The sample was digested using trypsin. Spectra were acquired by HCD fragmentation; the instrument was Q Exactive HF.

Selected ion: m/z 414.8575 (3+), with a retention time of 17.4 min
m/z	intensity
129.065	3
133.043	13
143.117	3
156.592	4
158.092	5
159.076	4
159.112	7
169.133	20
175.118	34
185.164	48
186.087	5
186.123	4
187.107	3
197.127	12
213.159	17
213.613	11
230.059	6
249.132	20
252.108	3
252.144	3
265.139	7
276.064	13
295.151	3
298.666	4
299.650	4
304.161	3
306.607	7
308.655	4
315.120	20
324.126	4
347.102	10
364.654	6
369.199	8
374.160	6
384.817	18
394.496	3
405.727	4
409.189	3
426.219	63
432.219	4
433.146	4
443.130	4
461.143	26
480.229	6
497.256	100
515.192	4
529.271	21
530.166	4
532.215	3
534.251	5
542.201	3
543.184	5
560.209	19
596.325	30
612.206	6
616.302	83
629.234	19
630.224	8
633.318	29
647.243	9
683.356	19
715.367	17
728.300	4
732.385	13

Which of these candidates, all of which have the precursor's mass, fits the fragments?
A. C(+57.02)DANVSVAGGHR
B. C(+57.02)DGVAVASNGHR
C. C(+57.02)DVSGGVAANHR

Answer: A

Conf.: 0.99
Ion assignments: y1 +R at 175.118, y2++ +H at 156.592, y3 +G at 369.199, y4 +G at 426.219, y4++ at 213.613, y5 +A at 497.256, y5++ at 249.132, y6 +V at 596.325, y6++ at 298.666, y7 +S at 683.356, b2 +C(+57.02)D at 276.064, b3 +A at 347.102, b4 +N at 461.143, b5 +V at 560.209, b6 +S at 647.243, y1-NH3 at 158.092, y2-NH3 at 295.151, y5-NH3 at 480.229, b4-H2O at 443.130, b5-H2O at 542.201, b5-NH3 at 543.184, b6-H2O at 629.234, b7-H2O at 728.300, a1 at 133.043, a4 at 433.146, a5 at 532.215, int AG at 129.065, int VS-CO at 159.112, int AN at 186.087, int VS at 187.107, int GGH at 252.108